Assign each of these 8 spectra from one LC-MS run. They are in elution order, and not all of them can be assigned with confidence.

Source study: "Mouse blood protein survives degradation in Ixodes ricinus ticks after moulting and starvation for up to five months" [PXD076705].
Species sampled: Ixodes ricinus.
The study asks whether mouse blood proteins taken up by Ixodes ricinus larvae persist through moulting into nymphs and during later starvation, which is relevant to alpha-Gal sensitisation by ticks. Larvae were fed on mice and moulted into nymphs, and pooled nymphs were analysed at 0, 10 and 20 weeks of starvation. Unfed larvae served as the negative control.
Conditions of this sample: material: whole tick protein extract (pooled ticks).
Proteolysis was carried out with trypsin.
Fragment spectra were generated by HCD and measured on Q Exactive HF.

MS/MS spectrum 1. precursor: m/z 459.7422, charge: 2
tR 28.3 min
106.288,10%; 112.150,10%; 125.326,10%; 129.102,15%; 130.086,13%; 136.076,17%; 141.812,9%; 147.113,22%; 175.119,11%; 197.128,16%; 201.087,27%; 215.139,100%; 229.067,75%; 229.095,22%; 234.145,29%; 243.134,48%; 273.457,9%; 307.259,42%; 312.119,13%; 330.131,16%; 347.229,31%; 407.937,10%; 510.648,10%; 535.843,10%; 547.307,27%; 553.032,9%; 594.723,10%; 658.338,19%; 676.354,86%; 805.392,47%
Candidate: LEEAELSK
ID confidence: 99%
Could also be: nothing close
Peaks accounted for:
106.288,10% <n/a>; 112.150,10% <n/a>; 125.326,10% <n/a>; 129.102,15% <y1-H2O+>; 130.086,13% <y1-NH3+>; 136.076,17% <n/a>; 141.812,9% <n/a>; 147.113,22% <y1+>; 175.119,11% <n/a>; 197.128,16% <n/a>; 201.087,27% <int. EA>; 215.139,100% <a2+>; 229.067,75% <n/a>; 229.095,22% <n/a>; 234.145,29% <y2+>; 243.134,48% <b2+>; 273.457,9% <n/a>; 307.259,42% <n/a>; 312.119,13% <int. EEA-H2O>; 330.131,16% <int. EEA>; 347.229,31% <y3+>; 407.937,10% <n/a>; 510.648,10% <n/a>; 535.843,10% <n/a>; 547.307,27% <y5+>; 553.032,9% <n/a>; 594.723,10% <n/a>; 658.338,19% <y6-H2O+>; 676.354,86% <y6+>; 805.392,47% <y7+>

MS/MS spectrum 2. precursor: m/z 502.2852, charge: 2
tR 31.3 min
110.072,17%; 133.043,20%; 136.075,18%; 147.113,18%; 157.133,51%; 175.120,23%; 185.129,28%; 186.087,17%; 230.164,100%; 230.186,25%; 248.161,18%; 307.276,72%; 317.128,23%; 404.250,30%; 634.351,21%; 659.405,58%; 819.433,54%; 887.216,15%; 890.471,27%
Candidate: LAC(cam)GVVGVTK
ID confidence: 95%
Could also be: nothing close
Peaks accounted for:
110.072,17% <n/a>; 133.043,20% <Imm-C(cam)>; 136.075,18% <n/a>; 147.113,18% <y1+>; 157.133,51% <a2+>; 175.120,23% <n/a>; 185.129,28% <b2+>; 186.087,17% <n/a>; 230.164,100% <n/a>; 230.186,25% <n/a>; 248.161,18% <y2+>; 307.276,72% <n/a>; 317.128,23% <int. C(cam)GV>; 404.250,30% <y4+>; 634.351,21% <n/a>; 659.405,58% <y7+>; 819.433,54% <y8+>; 887.216,15% <n/a>; 890.471,27% <y9+>

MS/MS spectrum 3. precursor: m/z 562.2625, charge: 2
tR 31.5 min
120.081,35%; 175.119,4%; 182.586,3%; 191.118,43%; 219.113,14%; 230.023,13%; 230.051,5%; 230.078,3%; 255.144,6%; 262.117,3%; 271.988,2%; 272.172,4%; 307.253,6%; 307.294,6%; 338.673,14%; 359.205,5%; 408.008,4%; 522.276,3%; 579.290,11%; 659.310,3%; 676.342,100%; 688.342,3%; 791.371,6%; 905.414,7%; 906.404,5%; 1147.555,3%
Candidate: AFNDPGYSPR
ID confidence: 99%
Could also be: nothing close
Peaks accounted for:
120.081,35% <Imm-F>; 175.119,4% <y1+>; 182.586,3% <n/a>; 191.118,43% <a2+>; 219.113,14% <b2+>; 230.023,13% <n/a>; 230.051,5% <n/a>; 230.078,3% <int. ND>; 255.144,6% <y2-NH3+>; 262.117,3% <int. FN>; 271.988,2% <n/a>; 272.172,4% <y2+>; 307.253,6% <n/a>; 307.294,6% <n/a>; 338.673,14% <y6++>; 359.205,5% <y3+>; 408.008,4% <n/a>; 522.276,3% <n/a>; 579.290,11% <y5+>; 659.310,3% <y6-NH3+>; 676.342,100% <y6+>; 688.342,3% <n/a>; 791.371,6% <y7+>; 905.414,7% <y8+>; 906.404,5% <n/a>; 1147.555,3% <n/a>

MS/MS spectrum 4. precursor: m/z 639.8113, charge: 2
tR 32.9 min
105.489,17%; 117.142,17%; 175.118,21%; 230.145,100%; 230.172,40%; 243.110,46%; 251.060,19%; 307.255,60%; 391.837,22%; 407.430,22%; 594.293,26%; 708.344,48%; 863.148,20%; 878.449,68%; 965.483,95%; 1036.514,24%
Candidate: GANASGINFGNTR
ID confidence: 99%
Could also be: nothing close
Peaks accounted for:
105.489,17% <n/a>; 117.142,17% <n/a>; 175.118,21% <y1+>; 230.145,100% <n/a>; 230.172,40% <n/a>; 243.110,46% <b3+>; 251.060,19% <n/a>; 307.255,60% <n/a>; 391.837,22% <n/a>; 407.430,22% <n/a>; 594.293,26% <y5+>; 708.344,48% <y6+>; 863.148,20% <n/a>; 878.449,68% <y8+>; 965.483,95% <y9+>; 1036.514,24% <y10+>

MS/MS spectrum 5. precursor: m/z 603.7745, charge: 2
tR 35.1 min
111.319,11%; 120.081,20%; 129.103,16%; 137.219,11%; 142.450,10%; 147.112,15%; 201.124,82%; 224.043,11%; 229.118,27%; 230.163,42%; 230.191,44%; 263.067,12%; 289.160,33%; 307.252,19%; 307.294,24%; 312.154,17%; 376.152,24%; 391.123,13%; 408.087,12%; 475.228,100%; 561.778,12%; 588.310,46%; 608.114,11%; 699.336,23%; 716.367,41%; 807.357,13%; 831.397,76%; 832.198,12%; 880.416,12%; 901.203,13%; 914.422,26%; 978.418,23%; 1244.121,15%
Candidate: DLM(ox)DQLGEGGR
ID confidence: 99%
Could also be: nothing close
Peaks accounted for:
111.319,11% <n/a>; 120.081,20% <n/a>; 129.103,16% <n/a>; 137.219,11% <n/a>; 142.450,10% <n/a>; 147.112,15% <n/a>; 201.124,82% <a2+>; 224.043,11% <n/a>; 229.118,27% <b2+>; 230.163,42% <n/a>; 230.191,44% <n/a>; 263.067,12% <n/a>; 289.160,33% <y3+>; 307.252,19% <n/a>; 307.294,24% <n/a>; 312.154,17% <b3-CH4SO+>; 376.152,24% <b3+>; 391.123,13% <n/a>; 408.087,12% <n/a>; 475.228,100% <y5+>; 561.778,12% <n/a>; 588.310,46% <y6+>; 608.114,11% <n/a>; 699.336,23% <y7-NH3+>; 716.367,41% <y7+>; 807.357,13% <n/a>; 831.397,76% <y8+>; 832.198,12% <n/a>; 880.416,12% <n/a>; 901.203,13% <n/a>; 914.422,26% <n/a>; 978.418,23% <y9+>; 1244.121,15% <n/a>

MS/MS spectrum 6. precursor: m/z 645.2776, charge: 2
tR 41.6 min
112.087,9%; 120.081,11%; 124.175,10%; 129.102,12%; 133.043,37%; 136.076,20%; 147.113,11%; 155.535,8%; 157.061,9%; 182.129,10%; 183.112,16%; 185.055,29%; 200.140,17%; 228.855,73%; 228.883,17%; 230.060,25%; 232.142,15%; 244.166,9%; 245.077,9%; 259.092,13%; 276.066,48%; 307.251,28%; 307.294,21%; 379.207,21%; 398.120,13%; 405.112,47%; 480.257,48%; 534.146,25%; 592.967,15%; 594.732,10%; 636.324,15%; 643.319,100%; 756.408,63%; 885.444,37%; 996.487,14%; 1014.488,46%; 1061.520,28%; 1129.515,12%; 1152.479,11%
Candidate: C(cam)DEEIYTFGR
ID confidence: 99%
Could also be: nothing close
Peaks accounted for:
112.087,9% <Imm-R-NH3>; 120.081,11% <Imm-F>; 124.175,10% <n/a>; 129.102,12% <n/a>; 133.043,37% <a1+>; 136.076,20% <Imm-Y>; 147.113,11% <n/a>; 155.535,8% <n/a>; 157.061,9% <n/a>; 182.129,10% <n/a>; 183.112,16% <n/a>; 185.055,29% <n/a>; 200.140,17% <n/a>; 228.855,73% <n/a>; 228.883,17% <n/a>; 230.060,25% <n/a>; 232.142,15% <y2+>; 244.166,9% <n/a>; 245.077,9% <int. DE>; 259.092,13% <int. EE>; 276.066,48% <b2+>; 307.251,28% <n/a>; 307.294,21% <n/a>; 379.207,21% <y3+>; 398.120,13% <n/a>; 405.112,47% <b3+>; 480.257,48% <y4+>; 534.146,25% <b4+>; 592.967,15% <n/a>; 594.732,10% <n/a>; 636.324,15% <n/a>; 643.319,100% <y5+>; 756.408,63% <y6+>; 885.444,37% <y7+>; 996.487,14% <y8-H2O+>; 1014.488,46% <y8+>; 1061.520,28% <n/a>; 1129.515,12% <y9+>; 1152.479,11% <n/a>

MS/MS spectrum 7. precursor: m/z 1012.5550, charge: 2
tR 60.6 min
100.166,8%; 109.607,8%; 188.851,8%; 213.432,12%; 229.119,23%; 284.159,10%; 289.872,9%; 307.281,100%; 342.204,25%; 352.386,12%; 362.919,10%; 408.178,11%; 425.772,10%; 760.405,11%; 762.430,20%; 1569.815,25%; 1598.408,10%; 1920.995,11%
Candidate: VELLPVAADSGLVLSVDGNR
ID confidence: 60%
Could also be: nothing close
Peaks accounted for:
100.166,8% <n/a>; 109.607,8% <n/a>; 188.851,8% <n/a>; 213.432,12% <n/a>; 229.119,23% <b2+>; 284.159,10% <n/a>; 289.872,9% <n/a>; 307.281,100% <n/a>; 342.204,25% <b3+>; 352.386,12% <n/a>; 362.919,10% <n/a>; 408.178,11% <n/a>; 425.772,10% <n/a>; 760.405,11% <y7+>; 762.430,20% <n/a>; 1569.815,25% <y16+>; 1598.408,10% <n/a>; 1920.995,11% <n/a>

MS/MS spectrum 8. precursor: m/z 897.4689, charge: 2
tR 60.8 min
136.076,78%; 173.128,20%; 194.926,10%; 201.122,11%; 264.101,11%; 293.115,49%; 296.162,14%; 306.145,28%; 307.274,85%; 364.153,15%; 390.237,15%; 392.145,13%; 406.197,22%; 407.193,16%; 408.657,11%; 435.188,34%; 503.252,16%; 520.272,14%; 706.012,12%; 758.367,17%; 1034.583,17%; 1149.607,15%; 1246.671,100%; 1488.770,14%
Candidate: AAYELPDGVEFLVGSVK
ID confidence: 90%
Could also be: nothing close
Peaks accounted for:
136.076,78% <Imm-Y>; 173.128,20% <n/a>; 194.926,10% <n/a>; 201.122,11% <n/a>; 264.101,11% <n/a>; 293.115,49% <int. YE>; 296.162,14% <n/a>; 306.145,28% <b3+>; 307.274,85% <n/a>; 364.153,15% <int. AYE>; 390.237,15% <y4+>; 392.145,13% <n/a>; 406.197,22% <int. YEL>; 407.193,16% <a4+>; 408.657,11% <n/a>; 435.188,34% <b4+>; 503.252,16% <int. YELP>; 520.272,14% <n/a>; 706.012,12% <n/a>; 758.367,17% <n/a>; 1034.583,17% <y10+>; 1149.607,15% <y11+>; 1246.671,100% <y12+>; 1488.770,14% <y14+>